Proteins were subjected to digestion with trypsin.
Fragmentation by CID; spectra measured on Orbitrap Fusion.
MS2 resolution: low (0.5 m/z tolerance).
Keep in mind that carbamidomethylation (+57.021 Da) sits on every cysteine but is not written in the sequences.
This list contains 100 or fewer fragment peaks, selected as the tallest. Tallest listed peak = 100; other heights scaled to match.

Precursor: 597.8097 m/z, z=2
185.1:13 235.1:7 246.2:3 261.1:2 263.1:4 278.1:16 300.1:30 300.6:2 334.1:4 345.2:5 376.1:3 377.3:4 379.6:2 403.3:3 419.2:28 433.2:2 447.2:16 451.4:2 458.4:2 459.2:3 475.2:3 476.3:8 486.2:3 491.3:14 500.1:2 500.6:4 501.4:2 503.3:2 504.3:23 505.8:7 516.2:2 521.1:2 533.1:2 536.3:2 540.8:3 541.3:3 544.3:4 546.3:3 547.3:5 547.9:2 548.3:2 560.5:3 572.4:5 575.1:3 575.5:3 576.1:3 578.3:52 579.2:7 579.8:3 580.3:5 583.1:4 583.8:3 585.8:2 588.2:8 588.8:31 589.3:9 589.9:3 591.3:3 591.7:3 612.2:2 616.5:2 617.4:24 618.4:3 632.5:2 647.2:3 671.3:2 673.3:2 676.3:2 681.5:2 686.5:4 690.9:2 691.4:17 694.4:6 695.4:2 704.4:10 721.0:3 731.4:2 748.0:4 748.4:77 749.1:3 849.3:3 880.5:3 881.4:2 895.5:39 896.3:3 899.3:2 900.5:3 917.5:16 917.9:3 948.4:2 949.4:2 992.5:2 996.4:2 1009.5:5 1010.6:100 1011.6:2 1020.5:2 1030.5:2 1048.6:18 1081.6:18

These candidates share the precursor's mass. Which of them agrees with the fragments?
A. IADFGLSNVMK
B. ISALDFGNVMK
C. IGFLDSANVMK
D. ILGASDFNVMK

A, that is, IADFGLSNVMK. Compare the matched b and y ions: 19 for A, 12 for B, 9 for C and 8 for D.

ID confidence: very high
Assignments: y(2) at 278.1; y(3) at 377.3; y(4) at 491.3; y(5) at 578.3; y(6) at 691.4; y(7) at 748.4; y(8) at 895.5; y(9) at 1010.6; y(10) at 1081.6; b(2) at 185.1; b(3) at 300.1; b(4) at 447.2; b(5) at 504.3; b(6) at 617.4; b(7) at 704.4; b(9) at 917.5; b(10) at 1048.6; y(7)-NH3 at 731.4; y(9)-H2O at 992.5; b(5)-H2O at 486.2; b(9)-NH3 at 900.5; b(10)-H2O at 1030.5; a(4) at 419.2; a(5) at 476.3; precursor-H2O++ at 588.8; y(5) 13C at 579.2; b(6) 13C at 618.4; y(9) 13C at 1011.6